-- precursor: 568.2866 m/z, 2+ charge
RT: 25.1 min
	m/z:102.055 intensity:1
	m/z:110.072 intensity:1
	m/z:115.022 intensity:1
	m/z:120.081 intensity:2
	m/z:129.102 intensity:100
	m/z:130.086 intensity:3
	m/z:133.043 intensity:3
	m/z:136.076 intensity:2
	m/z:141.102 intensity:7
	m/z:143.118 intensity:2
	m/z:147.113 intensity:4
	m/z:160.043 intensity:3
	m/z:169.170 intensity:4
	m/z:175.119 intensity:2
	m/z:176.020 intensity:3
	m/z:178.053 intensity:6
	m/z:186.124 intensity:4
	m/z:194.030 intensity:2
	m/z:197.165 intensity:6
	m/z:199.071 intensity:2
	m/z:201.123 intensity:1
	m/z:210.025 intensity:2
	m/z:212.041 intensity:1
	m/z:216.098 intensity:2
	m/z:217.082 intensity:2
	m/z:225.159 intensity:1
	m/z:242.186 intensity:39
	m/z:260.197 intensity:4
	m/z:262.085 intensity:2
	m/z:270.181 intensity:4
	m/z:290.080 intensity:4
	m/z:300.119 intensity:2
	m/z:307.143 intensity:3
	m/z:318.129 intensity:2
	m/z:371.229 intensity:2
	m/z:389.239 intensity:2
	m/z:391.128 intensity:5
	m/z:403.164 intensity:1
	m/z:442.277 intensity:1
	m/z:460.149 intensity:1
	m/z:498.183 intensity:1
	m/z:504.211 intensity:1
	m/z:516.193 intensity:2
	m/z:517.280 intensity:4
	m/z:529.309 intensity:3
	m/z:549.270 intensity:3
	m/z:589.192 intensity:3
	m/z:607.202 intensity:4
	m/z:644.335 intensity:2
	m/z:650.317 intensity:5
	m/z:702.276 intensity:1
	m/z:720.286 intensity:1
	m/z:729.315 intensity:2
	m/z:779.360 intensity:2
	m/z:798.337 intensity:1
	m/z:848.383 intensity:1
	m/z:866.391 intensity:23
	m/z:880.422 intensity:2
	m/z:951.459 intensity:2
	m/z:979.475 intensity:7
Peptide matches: {"(cam)-VLSETC(cam)EIK": "90%"}
Modified residues: carbamidomethylation on the N-terminus and carbamidomethylation on C6; Precursor mass error: -0.4 ppm; Intensity explained: 73%; Backbone bonds with an ion: 8 of 8; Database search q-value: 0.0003; Taxon: Macrostomum lignano; Order not shown by the fragments: none
Matched peaks: 147.113 -> y1; 260.197 -> y2; 389.239 -> y3; 549.270 -> y4; 650.317 -> y5; 779.360 -> y6; 866.391 -> y7; 979.475 -> y8; 270.181 -> b2; 130.086 -> y1-NH3; 371.229 -> y3-H2O; 848.383 -> y7-H2O; 729.315 -> b6-H2O; 129.102 -> a1; 242.186 -> a2; 199.071 -> internal SE-H2O; 201.123 -> internal LS; 217.082 -> internal SE; 262.085 -> internal TC(cam); 290.080 -> internal C(cam)E; 300.119 -> internal SET-H2O; 318.129 -> internal SET; 391.128 -> internal ETC(cam); 403.164 -> internal C(cam)EI; 504.211 -> internal TC(cam)EI; 102.055 -> immonium E; 133.043 -> immonium C(cam)

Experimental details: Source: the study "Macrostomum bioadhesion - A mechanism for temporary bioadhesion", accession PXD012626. Sample species: Macrostomum lignano. Conditions of this sample: strain: DV1; material: adhesive footprints. Protease used: trypsin. These are HCD spectra acquired on Q Exactive.